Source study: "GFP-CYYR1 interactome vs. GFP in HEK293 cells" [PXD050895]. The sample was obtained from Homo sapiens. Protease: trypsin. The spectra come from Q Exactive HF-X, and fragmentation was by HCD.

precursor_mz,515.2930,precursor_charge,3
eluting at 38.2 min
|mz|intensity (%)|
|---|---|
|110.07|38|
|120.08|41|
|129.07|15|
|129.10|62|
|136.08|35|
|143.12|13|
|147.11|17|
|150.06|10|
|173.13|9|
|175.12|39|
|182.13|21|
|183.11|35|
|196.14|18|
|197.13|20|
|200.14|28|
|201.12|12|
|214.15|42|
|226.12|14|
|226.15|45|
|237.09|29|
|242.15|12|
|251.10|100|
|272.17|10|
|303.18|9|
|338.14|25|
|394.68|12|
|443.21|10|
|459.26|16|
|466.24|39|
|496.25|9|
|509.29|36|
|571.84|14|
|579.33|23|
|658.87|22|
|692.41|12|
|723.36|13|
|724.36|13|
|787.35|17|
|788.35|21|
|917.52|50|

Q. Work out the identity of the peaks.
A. 175.12 -> y1 +R | 303.18 -> y3 +GA | 466.24 -> y4 +Y | 579.33 -> y5 +I | 692.41 -> y6 +I | 917.52 -> y8 +PQ | 459.26 -> y8^2 | 571.84 -> y10^2 +PK | 658.87 -> y12^2 +SS | 200.14 -> a2 | 509.29 -> precursor-H2O^3 | 136.08 -> imm. Y

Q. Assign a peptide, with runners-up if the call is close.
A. QVSSPKPQIIYGAR
Match confidence: very strong, 99%